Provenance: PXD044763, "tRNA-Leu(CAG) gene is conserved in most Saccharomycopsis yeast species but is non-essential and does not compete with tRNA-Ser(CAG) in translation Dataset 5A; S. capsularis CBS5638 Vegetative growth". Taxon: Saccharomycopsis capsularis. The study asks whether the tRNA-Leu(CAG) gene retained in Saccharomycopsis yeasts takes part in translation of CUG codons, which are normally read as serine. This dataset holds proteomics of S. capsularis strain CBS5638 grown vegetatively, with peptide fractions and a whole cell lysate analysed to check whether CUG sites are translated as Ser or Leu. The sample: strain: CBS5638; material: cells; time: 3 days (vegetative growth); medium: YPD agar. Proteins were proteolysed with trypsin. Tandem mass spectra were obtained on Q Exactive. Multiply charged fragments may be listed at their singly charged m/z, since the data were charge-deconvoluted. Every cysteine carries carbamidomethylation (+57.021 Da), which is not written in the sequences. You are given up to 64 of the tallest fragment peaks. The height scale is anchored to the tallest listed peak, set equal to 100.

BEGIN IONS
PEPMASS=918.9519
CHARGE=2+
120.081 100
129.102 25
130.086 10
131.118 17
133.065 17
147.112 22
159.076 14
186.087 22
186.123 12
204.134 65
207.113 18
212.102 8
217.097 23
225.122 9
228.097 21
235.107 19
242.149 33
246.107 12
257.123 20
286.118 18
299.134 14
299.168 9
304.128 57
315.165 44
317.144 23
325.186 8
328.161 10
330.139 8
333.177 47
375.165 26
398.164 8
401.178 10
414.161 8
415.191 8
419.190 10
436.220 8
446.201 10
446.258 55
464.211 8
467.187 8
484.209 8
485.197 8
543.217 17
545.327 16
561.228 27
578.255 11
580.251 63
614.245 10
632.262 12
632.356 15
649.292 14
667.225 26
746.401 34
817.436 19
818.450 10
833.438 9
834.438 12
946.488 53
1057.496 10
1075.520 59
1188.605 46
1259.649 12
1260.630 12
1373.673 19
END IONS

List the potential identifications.
- FSSAANALEEANSVIEGK (0.99)

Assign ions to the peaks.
{"120.08": "imm. F", "204.13": "y2", "1075.52": "y10", "304.13": "b3-H2O", "446.26": "y4", "946.49": "y9", "333.18": "y3", "1188.61": "y11", "315.17": "y3-H2O", "746.40": "y7", "561.23": "b6-NH3", "375.17": "b4-H2O", "129.10": "y1-H2O", "317.14": "SSAA internal", "217.10": "b2-H2O", "186.09": "AN internal", "147.11": "y1", "228.10": "SSA-H2O internal", "257.12": "AAN internal", "1373.67": "y13", "817.44": "y8", "235.11": "b2", "207.11": "a2", "545.33": "y5", "632.36": "y6", "649.29": "b7", "159.08": "SA internal", "186.12": "y2-H2O", "1259.65": "y12", "246.11": "SSA internal", "632.26": "b7-NH3", "578.26": "b6", "130.09": "y1-NH3", "446.20": "b5-H2O", "328.16": "AANA internal", "299.17": "NAL internal", "464.21": "b5", "436.22": "a5"}

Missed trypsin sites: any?
Missed sites: 0.

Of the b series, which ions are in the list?
b2, b5, b6 and b7.